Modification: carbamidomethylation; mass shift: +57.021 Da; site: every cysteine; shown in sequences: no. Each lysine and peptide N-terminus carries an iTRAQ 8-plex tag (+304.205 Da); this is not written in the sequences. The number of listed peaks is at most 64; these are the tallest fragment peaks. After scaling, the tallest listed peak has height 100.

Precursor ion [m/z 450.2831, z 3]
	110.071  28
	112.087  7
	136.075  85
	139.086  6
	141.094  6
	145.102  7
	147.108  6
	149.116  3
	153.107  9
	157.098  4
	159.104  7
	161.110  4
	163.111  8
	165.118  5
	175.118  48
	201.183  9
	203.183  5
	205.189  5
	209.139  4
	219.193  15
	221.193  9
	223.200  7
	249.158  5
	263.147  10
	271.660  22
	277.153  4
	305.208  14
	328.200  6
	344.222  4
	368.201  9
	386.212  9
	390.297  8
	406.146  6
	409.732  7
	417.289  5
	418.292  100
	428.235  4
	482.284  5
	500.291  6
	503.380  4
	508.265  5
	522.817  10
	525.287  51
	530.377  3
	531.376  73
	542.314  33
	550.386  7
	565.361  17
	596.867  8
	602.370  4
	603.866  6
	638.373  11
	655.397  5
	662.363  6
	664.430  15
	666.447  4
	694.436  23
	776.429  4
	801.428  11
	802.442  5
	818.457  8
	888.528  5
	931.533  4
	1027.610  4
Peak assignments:
175.118 y1
542.314 y4
271.660 y4++
655.397 y5
328.200 y5++
818.457 y6
409.732 y6++
931.533 y7
418.292 b1
531.376 b2
694.436 b3
428.235 y3-NH3
525.287 y4-NH3
263.147 y4-NH3++
638.373 y5-NH3
801.428 y6-NH3
390.297 a1
503.380 a2
666.447 a3
249.158 IY-CO internal
277.153 IY internal
368.201 PNR internal
112.087 immonium R-NH3
136.075 immonium Y
305.208 cleaved tag
Hits:
1. LIYLPNRR (confidence 0.99)
Modifications: only the fixed ones
Calculated monoisotopic mass: 1347.8294 Da
Intensity explained: 66%
Bond coverage: 5 of 7
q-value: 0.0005
Order not shown by the fragments: P5-R7

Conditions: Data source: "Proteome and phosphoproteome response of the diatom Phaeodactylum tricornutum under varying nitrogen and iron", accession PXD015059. The sample originates from Phaeodactylum tricornutum. Conditions of this sample: material: cells. Enzymatic digestion was performed using trypsin. Measured on LTQ Orbitrap Velos.